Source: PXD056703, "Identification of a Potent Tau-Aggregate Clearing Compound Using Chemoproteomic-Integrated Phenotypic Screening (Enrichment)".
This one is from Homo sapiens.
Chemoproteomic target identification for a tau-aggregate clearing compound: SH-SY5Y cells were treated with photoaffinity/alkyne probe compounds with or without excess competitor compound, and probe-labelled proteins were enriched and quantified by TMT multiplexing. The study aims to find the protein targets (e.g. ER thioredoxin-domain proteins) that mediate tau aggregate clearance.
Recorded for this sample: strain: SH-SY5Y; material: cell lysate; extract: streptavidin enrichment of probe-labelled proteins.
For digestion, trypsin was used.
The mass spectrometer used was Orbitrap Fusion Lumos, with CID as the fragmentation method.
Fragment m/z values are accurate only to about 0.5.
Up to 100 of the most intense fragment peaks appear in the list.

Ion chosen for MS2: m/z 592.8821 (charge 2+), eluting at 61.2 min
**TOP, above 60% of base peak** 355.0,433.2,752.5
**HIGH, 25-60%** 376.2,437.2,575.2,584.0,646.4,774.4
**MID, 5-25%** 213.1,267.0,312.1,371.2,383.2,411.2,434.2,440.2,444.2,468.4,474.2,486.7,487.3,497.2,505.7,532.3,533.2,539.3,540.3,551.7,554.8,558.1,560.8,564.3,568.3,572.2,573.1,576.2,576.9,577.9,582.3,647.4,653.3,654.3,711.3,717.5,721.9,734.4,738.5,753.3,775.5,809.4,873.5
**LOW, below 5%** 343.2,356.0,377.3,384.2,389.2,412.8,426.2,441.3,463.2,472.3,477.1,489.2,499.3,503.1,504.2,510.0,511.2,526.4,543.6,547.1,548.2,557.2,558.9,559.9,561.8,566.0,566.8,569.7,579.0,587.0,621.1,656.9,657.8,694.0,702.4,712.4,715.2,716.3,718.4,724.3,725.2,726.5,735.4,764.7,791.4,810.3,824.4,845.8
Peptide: LVVVGAGGVGK[TMT6plex] (99%)
Modifications: a TMT 6/10/11-plex tag on K11; Calculated mass: 1183.7491 Da; Error: +0.4 ppm; Explained intensity: 54%; Precursor neutral mass: 1183.750 Da; Order taken from the database: L1-V2
Annotation: b2 (213.1) | b3 (312.1) | y1 (376.2) | y1 iso1 (377.3) | a4 (383.2) | b4 (411.2) | y2 (433.2) | y2 iso1 (434.2) | y8++ (437.2) | y9++ (486.7) | y3 (532.3) | y3 iso1 (533.2) | b6 (539.3) | b6 iso1 (540.3) | parent-H2O++ (584.0) | y5 (646.4) | y5 iso1 (647.4) | b8 (653.3) | b8 iso1 (654.3) | y6 (717.5) | y6 iso1 (718.4) | b9-H2O (734.4) | b9 (752.5) | b9 iso1 (753.3) | y7 (774.4) | y7 iso1 (775.5) | b10-H2O (791.4) | b10 (809.4) | b10 iso1 (810.3) | y8 (873.5)